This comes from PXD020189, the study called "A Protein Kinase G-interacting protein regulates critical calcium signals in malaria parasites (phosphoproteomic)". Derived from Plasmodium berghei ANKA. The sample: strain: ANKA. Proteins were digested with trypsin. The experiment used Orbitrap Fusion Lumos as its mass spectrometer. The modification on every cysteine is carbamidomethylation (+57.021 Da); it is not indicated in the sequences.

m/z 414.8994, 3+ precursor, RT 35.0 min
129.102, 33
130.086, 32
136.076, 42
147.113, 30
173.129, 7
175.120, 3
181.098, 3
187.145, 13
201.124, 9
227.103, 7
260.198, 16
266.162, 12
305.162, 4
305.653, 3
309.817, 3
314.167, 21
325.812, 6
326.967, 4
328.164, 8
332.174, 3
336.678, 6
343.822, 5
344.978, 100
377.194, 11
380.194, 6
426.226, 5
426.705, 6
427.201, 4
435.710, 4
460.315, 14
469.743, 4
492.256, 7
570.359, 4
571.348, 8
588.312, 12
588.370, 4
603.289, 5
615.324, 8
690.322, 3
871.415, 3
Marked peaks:
mz,ion
147.113,y1 +K
260.198,y2 +L
187.145,y3(2+) +L
460.315,y4 +S
588.370,y5 +Q
266.162,b2 +HK
492.256,b4 +PE
328.164,b5(2+) +Y
435.710,b7(2+) +QS
129.102,y1-H2O
130.086,y1-NH3
570.359,y5-H2O
571.348,y5-NH3
426.705,b7-H2O(2+)
427.201,b7-NH3(2+)
173.129,internal-SL-CO
201.124,internal-SL
227.103,internal-PE
136.076,imm(Y)
Proposed peptide: HKPEYQSLLK
Chance of being right: 99%
Not ruled out: none
PTMs: none
Calculated monoisotopic mass: 1241.6768 Da
Precursor error: -0.4 ppm
Intensity explained: 54%
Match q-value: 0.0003
From protein: Eukaryotic translation initiation factor 3 subunit A (PBANKA_1428700, A0A509AUK4)
Protein positions: 213-222
Measured neutral mass: 1241.676 Da
Residues whose order the peaks leave open: H1-K2, P3-E4